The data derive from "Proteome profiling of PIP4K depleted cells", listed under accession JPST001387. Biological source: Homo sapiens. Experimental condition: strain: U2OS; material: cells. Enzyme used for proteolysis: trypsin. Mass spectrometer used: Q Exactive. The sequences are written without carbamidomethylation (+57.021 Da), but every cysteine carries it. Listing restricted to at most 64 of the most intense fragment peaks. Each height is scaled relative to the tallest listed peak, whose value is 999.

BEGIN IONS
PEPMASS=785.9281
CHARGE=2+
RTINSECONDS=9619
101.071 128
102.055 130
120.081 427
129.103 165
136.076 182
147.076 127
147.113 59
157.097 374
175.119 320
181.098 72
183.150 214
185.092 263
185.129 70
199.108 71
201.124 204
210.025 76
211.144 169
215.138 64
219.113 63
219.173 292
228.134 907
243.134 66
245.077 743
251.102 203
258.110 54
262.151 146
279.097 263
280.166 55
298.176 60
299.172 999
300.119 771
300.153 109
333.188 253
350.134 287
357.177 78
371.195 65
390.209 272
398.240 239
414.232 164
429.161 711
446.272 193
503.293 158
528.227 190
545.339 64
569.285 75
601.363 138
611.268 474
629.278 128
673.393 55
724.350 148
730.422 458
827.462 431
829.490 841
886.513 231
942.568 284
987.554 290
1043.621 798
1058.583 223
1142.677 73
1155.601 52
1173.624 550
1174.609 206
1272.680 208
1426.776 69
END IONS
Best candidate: (carb)-LAAVDATVNQVLASR
Probability correct: 0.90
PTMs: carbamylation on the N-terminus
Formula: C66H115N21O23
Mass error: -3.7 ppm
Explained intensity: 32%
Protein match: Protein disulfide-isomerase A6 (PDIA6, Q15084)
Residues: 217-231
Taxon: Homo sapiens
Peak labels:
ion	m/z
Q immonium	101.071
a(1)	129.103
b(1)	157.097
y(1)	175.119
b(2)	228.134
y(2)	262.151
b(3)	299.172
y(3)	333.188
internal-AAVD	357.177
b(4)	398.240
y(4)	446.272
y(5)	545.339
y(6)	673.393
y(8)	886.513
y(9)	987.554
y(11)-18	1155.601
y(11)	1173.624
y(12)	1272.680